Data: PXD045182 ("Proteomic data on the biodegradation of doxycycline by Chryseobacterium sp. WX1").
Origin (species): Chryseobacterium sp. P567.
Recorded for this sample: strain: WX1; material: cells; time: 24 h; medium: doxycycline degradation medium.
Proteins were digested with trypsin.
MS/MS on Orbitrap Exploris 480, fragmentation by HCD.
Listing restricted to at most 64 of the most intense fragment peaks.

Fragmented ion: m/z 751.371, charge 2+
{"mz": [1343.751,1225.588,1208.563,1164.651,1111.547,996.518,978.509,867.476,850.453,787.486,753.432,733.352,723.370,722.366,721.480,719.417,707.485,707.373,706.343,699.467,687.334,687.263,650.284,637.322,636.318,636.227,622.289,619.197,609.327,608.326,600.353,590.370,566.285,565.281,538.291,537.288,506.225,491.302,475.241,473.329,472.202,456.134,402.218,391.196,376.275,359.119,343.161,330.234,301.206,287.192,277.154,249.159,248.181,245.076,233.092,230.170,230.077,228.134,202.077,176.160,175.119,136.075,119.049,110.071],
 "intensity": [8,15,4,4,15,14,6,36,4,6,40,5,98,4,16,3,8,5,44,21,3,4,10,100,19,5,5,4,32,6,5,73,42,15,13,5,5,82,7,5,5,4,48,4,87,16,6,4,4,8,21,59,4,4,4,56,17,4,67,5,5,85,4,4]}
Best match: YLNDENYVDK[TMT6plex]
Chance of being right: 99%
Mods: a TMT 6/10/11-plex tag on K10; Chemical formula: C64[13C]4H101N14[15N]O23; Monoisotopic mass: 1500.7299 Da; Measured neutral mass: 1500.727 Da
Peak annotations: y1 (376.28); imm(Y) (136.08); y2 (491.30); y3 (590.37); a2 (249.16); intact tag (230.17); y4 (753.43); y5 (867.48); b2 (277.15); internal-ND (230.08); internal-NDE (359.12); y8 (1225.59); y7 (1111.55); y6 (996.52); y6-H2O (978.51); internal-LND (343.16); b4 (506.23); internal-LNDE (472.20); y5-NH3 (850.45); y8-NH3 (1208.56); b3 (391.20); internal-LN (228.13); internal-DE (245.08)